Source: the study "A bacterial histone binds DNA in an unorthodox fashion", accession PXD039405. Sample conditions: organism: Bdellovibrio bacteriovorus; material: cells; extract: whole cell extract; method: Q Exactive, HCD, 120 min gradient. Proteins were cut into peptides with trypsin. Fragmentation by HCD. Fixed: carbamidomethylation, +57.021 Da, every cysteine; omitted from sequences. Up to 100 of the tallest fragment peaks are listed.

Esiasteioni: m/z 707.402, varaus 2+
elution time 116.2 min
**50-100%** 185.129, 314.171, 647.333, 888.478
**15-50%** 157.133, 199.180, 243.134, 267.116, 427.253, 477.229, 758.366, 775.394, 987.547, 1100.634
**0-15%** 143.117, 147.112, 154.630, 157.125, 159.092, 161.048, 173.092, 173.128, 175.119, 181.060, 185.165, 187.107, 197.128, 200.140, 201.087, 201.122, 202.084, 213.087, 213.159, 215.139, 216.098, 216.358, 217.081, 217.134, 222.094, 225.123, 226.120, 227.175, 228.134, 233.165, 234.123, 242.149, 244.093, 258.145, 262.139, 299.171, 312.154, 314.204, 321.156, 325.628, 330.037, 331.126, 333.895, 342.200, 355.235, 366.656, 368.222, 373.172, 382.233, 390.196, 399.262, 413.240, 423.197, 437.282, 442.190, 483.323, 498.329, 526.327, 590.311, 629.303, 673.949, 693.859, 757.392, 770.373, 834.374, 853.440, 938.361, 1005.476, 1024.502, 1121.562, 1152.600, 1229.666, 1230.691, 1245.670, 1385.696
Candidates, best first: {"LAELVLQGLSQDK": "high, 99%"}
Modifications: none; Calculated mass: 1412.7875 Da; Cleavages seen: 11 of 12; Precursor neutral mass: 1412.789 Da; Residues whose order the peaks leave open: L1-A2
Fragment assignments:
mz,ion
147.11,y(1)+
262.14,y(2)+
390.20,y(3)+
477.23,y(4)+
590.31,y(5)+
647.33,y(6)+
775.39,y(7)+
888.48,y(8)+
987.55,y(9)+
1100.63,y(10)+
1229.67,y(11)+
185.13,b(2)+
314.17,b(3)+
427.25,b(4)+
526.33,b(5)+
373.17,y(3)-NH3+
757.39,y(7)-H2O+
758.37,y(7)-NH3+
157.13,a(2)+
399.26,a(4)+
498.33,a(5)+
173.09,internal AE-CO
173.13,internal LS-CO
185.17,internal LV-CO
201.09,internal AE
201.12,internal LS
213.16,internal LV
215.14,internal EL-CO
216.10,internal SQ
225.12,internal EL-H2O
242.15,internal LQ
243.13,internal EL
244.09,internal QD
258.15,internal GLS
299.17,internal LQG
331.13,internal SQD
342.20,internal ELV
413.24,internal AELV